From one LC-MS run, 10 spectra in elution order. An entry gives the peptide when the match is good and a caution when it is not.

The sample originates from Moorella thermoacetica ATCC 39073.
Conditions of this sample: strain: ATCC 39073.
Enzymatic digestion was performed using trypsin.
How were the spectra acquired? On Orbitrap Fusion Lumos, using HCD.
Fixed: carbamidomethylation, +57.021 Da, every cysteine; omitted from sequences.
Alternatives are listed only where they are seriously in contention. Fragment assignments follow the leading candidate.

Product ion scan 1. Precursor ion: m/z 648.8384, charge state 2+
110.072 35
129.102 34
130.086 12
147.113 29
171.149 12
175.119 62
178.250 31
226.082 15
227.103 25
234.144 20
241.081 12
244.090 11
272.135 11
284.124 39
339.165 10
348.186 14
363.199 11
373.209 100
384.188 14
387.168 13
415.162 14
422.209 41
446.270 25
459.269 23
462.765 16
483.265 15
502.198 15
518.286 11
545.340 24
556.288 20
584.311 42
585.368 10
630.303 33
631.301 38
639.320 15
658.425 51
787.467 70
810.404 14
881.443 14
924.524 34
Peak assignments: 175.119 [y1 +R] | 446.270 [y4 +VTA] | 545.340 [y5 +V] | 658.425 [y6 +L] | 787.467 [y7 +E] | 924.524 [y8 +H] | 462.765 [y8^2+] | 244.090 [b2 +EN] | 518.286 [y9-NH3^2+] | 226.082 [b2-H2O] | 110.072 [H immonium]
Top hit: ENQHELVVTAR via the M+1 peak
Probability: 0.90
Next best: ENQ[+0.9840]HELVVTAR (confidence 0.05)
Either deamidation, or the instrument picked a heavier isotope.
Modified residues: none
Chemical formula: C54H90N18O19
Neutral mass: 1295.662 Da (M+1 peak)
Order taken from the database: E1-N2, V8-A10

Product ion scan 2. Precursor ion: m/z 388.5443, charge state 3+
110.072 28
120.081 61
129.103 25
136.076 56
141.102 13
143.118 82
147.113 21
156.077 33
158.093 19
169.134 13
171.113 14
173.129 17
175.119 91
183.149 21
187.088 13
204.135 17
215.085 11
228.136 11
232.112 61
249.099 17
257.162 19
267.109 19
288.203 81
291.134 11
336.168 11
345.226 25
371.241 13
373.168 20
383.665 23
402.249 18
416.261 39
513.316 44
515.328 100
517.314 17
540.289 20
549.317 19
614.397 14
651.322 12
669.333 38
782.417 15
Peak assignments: 175.119 [y1 +R] | 288.203 [y2 +I] | 540.289 [y4 +HD] | 669.333 [y5 +E] | 782.417 [y6 +L] | 171.113 [b2 +GI] | 158.093 [y1-NH3] | 651.322 [y5-H2O] | 143.118 [a2] | 257.162 [a3] | 110.072 [H immonium]
Top hit: GINPLEHDIR
Probability: 0.99
Next best: none in contention
Modified residues: none
Chemical formula: C50H82N16O16
Neutral mass: 1162.611 Da
Cleavage: one end was not made by the enzyme
Order taken from the database: G1-I2, N3-P4, H7-D8

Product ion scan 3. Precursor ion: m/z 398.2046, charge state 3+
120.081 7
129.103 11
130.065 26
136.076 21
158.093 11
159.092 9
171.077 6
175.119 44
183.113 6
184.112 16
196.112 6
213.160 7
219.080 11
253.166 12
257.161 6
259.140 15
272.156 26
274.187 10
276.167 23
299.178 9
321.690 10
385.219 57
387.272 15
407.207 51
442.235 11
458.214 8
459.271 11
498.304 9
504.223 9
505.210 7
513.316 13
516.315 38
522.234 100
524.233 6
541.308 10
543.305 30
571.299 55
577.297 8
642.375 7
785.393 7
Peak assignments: 175.119 [y1 +R] | 276.167 [y2 +T] | 407.207 [y3 +M] | 522.234 [y4 +D] | 385.219 [b3 +IRD] | 571.299 [b4 +W] | 785.393 [b6 +VD] | 158.093 [y1-NH3] | 259.140 [y2-NH3] | 504.223 [y4-H2O] | 505.210 [y4-NH3] | 253.166 [b2-NH3] | 543.305 [a4] | 458.214 [int(RDW)] | 159.092 [W immonium]
Top hit: IRDWVDMTR via the M+1 peak
Probability: 0.99
Next best: none in contention
Modified residues: none
Chemical formula: C51H82N16O15S
Neutral mass: 1191.592 Da (M+1 peak)
Order taken from the database: I1-D3

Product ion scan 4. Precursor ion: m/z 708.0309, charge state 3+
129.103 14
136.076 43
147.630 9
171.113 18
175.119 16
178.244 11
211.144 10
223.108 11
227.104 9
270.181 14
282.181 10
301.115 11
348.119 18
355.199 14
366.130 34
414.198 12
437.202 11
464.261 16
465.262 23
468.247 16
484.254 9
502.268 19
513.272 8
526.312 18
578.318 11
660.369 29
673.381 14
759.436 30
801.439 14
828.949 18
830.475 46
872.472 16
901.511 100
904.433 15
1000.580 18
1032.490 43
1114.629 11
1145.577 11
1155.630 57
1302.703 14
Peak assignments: 175.119 [y1 +R] | 526.312 [y4 +HTL] | 673.381 [y5 +F] | 801.439 [y6 +Q] | 872.472 [y7 +A] | 1155.630 [y10 +PSV] | 578.318 [y10^2+] | 1302.703 [y11 +F] | 828.949 [y14^2+ +PEK] | 366.130 [b3 +YSD] | 348.119 [b3-H2O] | 223.108 [a2] | 355.199 [int(PEK)] | 502.268 [int(PEKF)] | 136.076 [Y immonium]
Top hit: YSDVPEKFPSVAQFHTLR via the M+1 peak
Probability: 0.99
Next best: none in contention
Modified residues: none
Chemical formula: C98H145N25O28
Neutral mass: 2121.071 Da (M+1 peak)
Order taken from the database: Y1-D3, P5-K7, P9-V11, H15-L17

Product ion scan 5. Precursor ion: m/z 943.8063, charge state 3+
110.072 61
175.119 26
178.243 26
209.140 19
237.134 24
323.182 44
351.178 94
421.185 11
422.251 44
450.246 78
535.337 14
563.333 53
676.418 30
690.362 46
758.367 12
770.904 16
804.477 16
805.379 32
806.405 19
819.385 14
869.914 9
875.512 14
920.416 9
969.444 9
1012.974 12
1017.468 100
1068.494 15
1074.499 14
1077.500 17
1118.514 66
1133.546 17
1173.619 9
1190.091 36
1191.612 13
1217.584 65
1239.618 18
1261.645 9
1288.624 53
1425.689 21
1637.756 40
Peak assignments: 175.119 [y1 +R] | 690.362 [y6] | 805.379 [y7 +D] | 920.416 [y8 +D] | 1017.468 [y9 +P] | 1118.514 [y10 +T] | 1217.584 [y11 +V] | 1288.624 [y12 +A] | 1425.689 [y13 +H] | 1637.756 [y15 +PD] | 819.385 [y15^2+] | 869.914 [y16^2+ +T] | 1012.974 [y19^2+ +AQS] | 1133.546 [y21^2+ +IQ] | 1190.091 [y22^2+ +L] | 1239.618 [y23^2+ +V] | 351.178 [b4] | 450.246 [b5 +V] | 563.333 [b6 +L] | 676.418 [b7 +I] | 804.477 [b8 +Q] | 875.512 [b9 +A] | 770.904 [b15^2+] | 806.405 [b16^2+ +A] | 1068.494 [y20-NH3^2+] | 1173.619 [b12-H2O] | 323.182 [a4] | 422.251 [a5] | 535.337 [a6] | 209.140 [int(VH-CO)] | 237.134 [int(VH)] | 421.185 [int(PDHA)] | 110.072 [H immonium]
Top hit: GGVHVLIQAQSTPDHAVTPDDMAALER via the M+1 peak
Probability: 0.99
Next best: none in contention
Modified residues: none
Chemical formula: C120H194N36O41S
Neutral mass: 2828.397 Da (M+1 peak)
Order taken from the database: G1-H4, Q10-S11, P13-D14, M22-E26

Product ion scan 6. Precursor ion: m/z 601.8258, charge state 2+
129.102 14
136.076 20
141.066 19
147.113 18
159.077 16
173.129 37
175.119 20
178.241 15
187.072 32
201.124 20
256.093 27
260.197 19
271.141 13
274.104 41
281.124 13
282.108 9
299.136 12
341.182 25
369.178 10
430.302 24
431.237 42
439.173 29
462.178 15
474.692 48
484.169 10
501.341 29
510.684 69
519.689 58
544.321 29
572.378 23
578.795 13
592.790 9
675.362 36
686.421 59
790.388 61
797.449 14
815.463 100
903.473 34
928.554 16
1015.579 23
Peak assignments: 147.113 [y1 +K] | 260.197 [y2 +L] | 430.302 [y4 +GL] | 501.341 [y5 +A] | 572.378 [y6 +A] | 686.421 [y7 +N] | 815.463 [y8 +E] | 928.554 [y9 +L] | 1015.579 [y10 +S] | 187.072 [b2 +AD] | 274.104 [b3 +S] | 129.102 [y1-H2O] | 797.449 [y8-H2O] | 256.093 [b3-H2O] | 369.178 [b4-H2O] | 159.077 [a2] | 173.129 [int(SL-CO)] | 201.124 [int(SL)]
Top hit: ADSLENAAGLLK via the M+1 peak
Probability: 0.99
Next best: none in contention
Modified residues: none
Chemical formula: C51H88N14O19
Neutral mass: 1201.637 Da (M+1 peak)
Order taken from the database: A1-D2, G9-L10

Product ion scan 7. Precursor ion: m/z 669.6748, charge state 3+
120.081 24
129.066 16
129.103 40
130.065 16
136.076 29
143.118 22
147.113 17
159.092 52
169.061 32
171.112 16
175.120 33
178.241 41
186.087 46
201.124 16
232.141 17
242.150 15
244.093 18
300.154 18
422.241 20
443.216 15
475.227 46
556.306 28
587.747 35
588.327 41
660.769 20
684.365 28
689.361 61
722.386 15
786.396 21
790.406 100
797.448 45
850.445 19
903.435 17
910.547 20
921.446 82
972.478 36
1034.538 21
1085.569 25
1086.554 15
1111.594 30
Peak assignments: 175.120 [y1 +R] | 232.141 [y2 +G] | 475.227 [y4 +NE] | 689.361 [y6 +TI] | 790.406 [y7 +T] | 921.446 [y8 +M] | 1034.538 [y9 +L] | 786.396 [b8] | 972.478 [b9 +W] | 1085.569 [b10 +L] | 903.435 [y8-H2O] | 244.093 [int(NE)] | 159.092 [W immonium]
Top hit: LKGEGEATWLMTTINEGR via the M+1 peak
Probability: 0.90
Next best: none in contention
Modified residues: none
Chemical formula: C86H140N24O29S
Protein match: Carbon monoxide dehydrogenase/acetyl-CoA synthase subunit beta (P27989)
Neutral mass: 2006.003 Da (M+1 peak)
Order taken from the database: L1-T8, T13-I14, N15-E16

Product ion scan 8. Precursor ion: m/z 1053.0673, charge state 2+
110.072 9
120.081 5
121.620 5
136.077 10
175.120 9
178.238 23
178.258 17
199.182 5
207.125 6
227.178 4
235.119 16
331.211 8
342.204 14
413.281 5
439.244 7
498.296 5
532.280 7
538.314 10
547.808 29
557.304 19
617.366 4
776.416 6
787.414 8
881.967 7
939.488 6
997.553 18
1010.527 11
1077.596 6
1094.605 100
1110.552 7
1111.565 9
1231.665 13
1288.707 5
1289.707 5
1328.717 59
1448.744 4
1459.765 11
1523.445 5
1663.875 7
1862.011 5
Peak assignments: 175.120 [y1 +R] | 331.211 [y3 +VG] | 557.304 [y5 +PE] | 787.414 [y7 +MV] | 997.553 [y9 +PI] | 1094.605 [y10 +P] | 547.808 [y10^2+] | 1231.665 [y11 +H] | 1328.717 [y12 +P] | 1459.765 [y13 +M] | 1663.875 [y15 +GF] | 881.967 [y16^2+ +V] | 939.488 [y17^2+ +D] | 227.178 [b2 +LL] | 342.204 [b3 +D] | 498.296 [b5 +VG] | 776.416 [b7 +FM] | 1010.527 [b9 +PH] | 1448.744 [b13] | 1077.596 [y10-NH3] | 199.182 [a2] | 207.125 [int(PH-CO)] | 235.119 [int(PH)] | 110.072 [H immonium] | 120.081 [F immonium]
Top hit: LLDVGFMPHPPIMVPEVGR via the M+1 peak
Probability: 0.90
Next best: none in contention
Modified residues: none
Chemical formula: C97H154N24O24S2
Neutral mass: 2104.120 Da (M+1 peak)
Order taken from the database: P11-I12, P15-E16, V17-G18

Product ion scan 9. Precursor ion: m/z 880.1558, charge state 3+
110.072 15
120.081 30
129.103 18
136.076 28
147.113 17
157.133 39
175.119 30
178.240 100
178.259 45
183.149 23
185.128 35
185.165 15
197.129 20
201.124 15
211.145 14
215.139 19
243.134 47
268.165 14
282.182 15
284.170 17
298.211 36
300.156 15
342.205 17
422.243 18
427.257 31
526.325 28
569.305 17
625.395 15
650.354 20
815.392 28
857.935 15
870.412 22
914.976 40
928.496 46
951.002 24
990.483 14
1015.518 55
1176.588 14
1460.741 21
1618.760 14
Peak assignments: 147.113 [y1 +K] | 284.170 [y2 +H] | 569.305 [y5 +ADV] | 928.496 [y8 +PYV] | 1015.518 [y9 +S] | 1460.741 [y14] | 914.976 [y18^2+] | 185.128 [b2 +AI] | 298.211 [b3 +L] | 427.257 [b4 +E] | 526.325 [b5 +V] | 625.395 [b6 +V] | 129.103 [y1-H2O] | 650.354 [y6-H2O] | 857.935 [y17-NH3^2+] | 157.133 [a2] | 183.149 [int(PL-CO)] | 201.124 [int(SI)] | 211.145 [int(PL)] | 215.139 [int(LE-CO)] | 243.134 [int(LE)] | 268.165 [int(PLG)] | 282.182 [int(IAP)] | 342.205 [int(LEV)] | 110.072 [H immonium] | 136.076 [Y immonium]
Top hit: AILEVVIAPLGTGSTSISPYVADVHK via the M+1 peak
Probability: 0.90
Next best: none in contention
Modified residues: none
Chemical formula: C120H197N29O37
Neutral mass: 2637.446 Da (M+1 peak)
Order taken from the database: A1-I2, I7-A8, P9-T12, G13-I17, P19-V21, A22-V24

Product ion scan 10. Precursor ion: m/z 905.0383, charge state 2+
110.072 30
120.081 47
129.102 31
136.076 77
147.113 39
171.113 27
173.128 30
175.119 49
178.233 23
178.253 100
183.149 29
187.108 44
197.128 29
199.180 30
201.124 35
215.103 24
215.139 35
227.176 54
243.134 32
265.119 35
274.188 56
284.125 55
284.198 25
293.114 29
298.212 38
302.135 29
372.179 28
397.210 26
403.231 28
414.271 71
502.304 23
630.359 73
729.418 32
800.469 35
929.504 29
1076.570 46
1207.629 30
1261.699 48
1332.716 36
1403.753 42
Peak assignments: 147.113 [y1 +K] | 414.271 [y4 +PGI] | 227.176 [b2 +LL] | 298.212 [b3 +A] | 129.102 [y1-H2O] | 199.180 [a2]
Top hit: LLAVLEGIQWSALPGIK via the M+1 peak
Probability: 0.50
Next best: ILEKIRTPEIQELAR (confidence 0.20)
More than one sequence is compatible with the scan.
Neutral mass: 1808.062 Da (M+1 peak)